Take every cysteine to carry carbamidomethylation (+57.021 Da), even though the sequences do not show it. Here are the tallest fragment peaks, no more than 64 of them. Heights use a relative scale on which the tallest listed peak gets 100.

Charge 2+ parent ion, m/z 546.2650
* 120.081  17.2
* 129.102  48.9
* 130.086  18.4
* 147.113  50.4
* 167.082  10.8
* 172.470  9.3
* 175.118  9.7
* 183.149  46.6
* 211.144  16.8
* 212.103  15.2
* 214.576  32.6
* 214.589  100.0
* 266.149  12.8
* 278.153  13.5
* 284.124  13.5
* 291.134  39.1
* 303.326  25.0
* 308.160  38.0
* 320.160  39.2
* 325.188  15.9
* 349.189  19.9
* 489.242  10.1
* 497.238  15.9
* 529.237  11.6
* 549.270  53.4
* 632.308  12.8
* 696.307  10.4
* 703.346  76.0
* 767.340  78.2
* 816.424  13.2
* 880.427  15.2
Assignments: y(1)-H2O (129.102) | y(1)-NH3 (130.086) | y(1) (147.113) | b(2) (212.103) | y(2) (278.153) | b(3)-NH3 (308.160) | b(3) (325.188) | y(3) (349.189) | y(9)^2 (489.242) | y(5) (549.270) | y(6)-CH4SO (632.308) | y(6) (696.307) | y(7)-CH4SO (703.346) | y(7) (767.340) | y(8)-CH4SO (816.424) | y(8) (880.427)
Best hit: NPIAM(ox)AEAMK
Estimated confidence: 0.99
Could also be: -
Calculated monoisotopic mass: 1090.5151 Da | Error: +0.3 ppm | Explained intensity: 55% | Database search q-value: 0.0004 | Source protein: Thiazole synthase (thiG, B9L7B6) | Position in protein: 217-226 | Precursor neutral mass: 1090.515 Da | Residues whose order the peaks leave open: A6-E7

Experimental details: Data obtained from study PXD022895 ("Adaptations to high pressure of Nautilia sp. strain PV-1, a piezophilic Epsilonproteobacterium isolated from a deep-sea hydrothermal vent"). The material is from Nautilia sp. PV-1. The sample: strain: PV-1; material: cells; genome: NZ_CP026530. Digestion: trypsin. The data come from Q Exactive HF.